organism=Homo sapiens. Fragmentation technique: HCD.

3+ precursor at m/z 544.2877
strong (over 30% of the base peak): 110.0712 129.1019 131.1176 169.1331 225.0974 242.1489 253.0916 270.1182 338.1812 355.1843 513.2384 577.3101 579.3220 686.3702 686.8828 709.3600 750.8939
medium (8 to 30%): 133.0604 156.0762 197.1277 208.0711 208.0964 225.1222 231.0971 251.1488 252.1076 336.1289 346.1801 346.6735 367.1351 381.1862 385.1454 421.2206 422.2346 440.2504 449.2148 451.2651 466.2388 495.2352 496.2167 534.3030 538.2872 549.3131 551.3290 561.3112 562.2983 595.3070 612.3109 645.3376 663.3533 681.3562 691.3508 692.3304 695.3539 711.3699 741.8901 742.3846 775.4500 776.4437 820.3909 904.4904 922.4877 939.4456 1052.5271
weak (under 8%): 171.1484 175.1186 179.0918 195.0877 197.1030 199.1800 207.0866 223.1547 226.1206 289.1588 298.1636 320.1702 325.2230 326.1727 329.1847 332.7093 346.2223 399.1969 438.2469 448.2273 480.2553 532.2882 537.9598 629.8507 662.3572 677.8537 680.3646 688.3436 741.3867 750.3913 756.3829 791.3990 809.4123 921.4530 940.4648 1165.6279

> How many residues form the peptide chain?
It contains 14 residues.

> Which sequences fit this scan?
  LQSHLLTEPVKDHN [firm]

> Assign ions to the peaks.
m/z 110.07: imm. H
m/z 133.06: y1
m/z 169.13: internal PV-28
m/z 197.10: internal SH-28
m/z 197.13: internal PV
m/z 207.09: internal SH-18
m/z 223.15: internal HL-28
m/z 225.10: internal SH
m/z 225.12: b2-17
m/z 231.10: internal TE
m/z 242.15: b2
m/z 251.15: internal HL
m/z 252.11: y2-18
m/z 253.09: y2-17
m/z 270.12: y2
m/z 320.17: internal SHL-18
m/z 325.22: internal PVK
m/z 329.18: b3
m/z 338.18: internal SHL
m/z 346.18: y6-18^2+
m/z 346.67: y6-17^2+
m/z 355.18: y6^2+
m/z 367.14: y3-18
m/z 381.19: internal KDH
m/z 385.15: y3
m/z 438.25: a4
m/z 440.25: internal PVKD
m/z 448.23: b4-18
m/z 449.21: b4-17
m/z 451.27: internal SHLL
m/z 466.24: b4
m/z 480.26: internal VKDH
m/z 495.24: y4-18
m/z 496.22: y4-17
m/z 513.24: y4
m/z 538.29: precursor-18^3+
m/z 551.33: a5
m/z 561.31: b5-18
m/z 562.30: b5-17
m/z 577.31: internal PVKDH
m/z 579.32: b5
m/z 612.31: y5
m/z 691.35: y6-18
m/z 692.33: y6-17
m/z 695.35: y12^2+
m/z 709.36: y6
m/z 741.39: b13-17^2+
m/z 750.39: y13-18^2+
m/z 775.45: b7-18
m/z 820.39: y7-18
m/z 904.49: b8-18
m/z 922.49: b8
m/z 939.45: y8
m/z 1052.53: y9
m/z 1165.63: y10

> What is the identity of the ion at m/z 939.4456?
m/z 939.4456: y8, the last 8 residues (TEPVKDHN), charge 1+.

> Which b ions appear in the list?
b2, b3, b4, b5 and b8.

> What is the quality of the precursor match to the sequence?
m/z (calc) = 544.2898; error = -3.8 ppm.

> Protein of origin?
Tripartite motif-containing protein 16 (TRIM16, O95361), residues 114 to 127.